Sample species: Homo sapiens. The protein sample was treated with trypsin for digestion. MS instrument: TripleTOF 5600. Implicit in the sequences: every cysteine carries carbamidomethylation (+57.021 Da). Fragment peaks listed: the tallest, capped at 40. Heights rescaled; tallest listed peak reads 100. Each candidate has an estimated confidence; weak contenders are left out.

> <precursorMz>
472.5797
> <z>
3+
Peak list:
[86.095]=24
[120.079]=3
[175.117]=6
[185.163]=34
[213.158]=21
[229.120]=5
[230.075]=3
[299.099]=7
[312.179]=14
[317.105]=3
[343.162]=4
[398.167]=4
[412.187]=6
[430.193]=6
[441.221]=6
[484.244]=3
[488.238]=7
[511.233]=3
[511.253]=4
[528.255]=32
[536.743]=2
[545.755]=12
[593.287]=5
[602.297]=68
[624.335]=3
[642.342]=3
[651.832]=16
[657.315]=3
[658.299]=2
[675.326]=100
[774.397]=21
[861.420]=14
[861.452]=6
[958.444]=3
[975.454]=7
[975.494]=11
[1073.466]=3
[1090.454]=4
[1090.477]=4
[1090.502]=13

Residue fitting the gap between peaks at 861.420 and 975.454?
Gap: 114.034 | Match: asparagine (N) | Residue mass: 114.043

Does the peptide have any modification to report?
Modifications to report: none.

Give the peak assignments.
175.117 -> y1 +R, 312.179 -> y2 +H, 441.221 -> y3 +E, 528.255 -> y4 +S, 675.326 -> y5 +F, 774.397 -> y6 +V, 861.420 -> y7 +S, 975.454 -> y8 +N, 488.238 -> y8^2, 1090.502 -> y9 +D, 545.755 -> y9^2, 602.297 -> y10^2 +L, 651.832 -> y11^2 +V, 213.158 -> b2 +IV, 642.342 -> b6, 511.233 -> y4-NH3, 657.315 -> y5-H2O, 658.299 -> y5-NH3, 958.444 -> y8-NH3, 1073.466 -> y9-NH3, 536.743 -> y9-H2O^2, 593.287 -> y10-H2O^2, 624.335 -> b6-H2O, 185.163 -> a2, 229.120 -> int(LD), 343.162 -> int(LDN), 430.193 -> int(LDNS), 86.095 -> immonium L/I, 120.079 -> immonium F

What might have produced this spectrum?
IVLDNSVFSEHR
Est. probability: 99%

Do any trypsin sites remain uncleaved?
The peptide contains none.

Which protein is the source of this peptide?
Clathrin heavy chain 2 (CLTCL1, P53675), residues 1011 to 1022 (other genes whose proteins hold it: 1).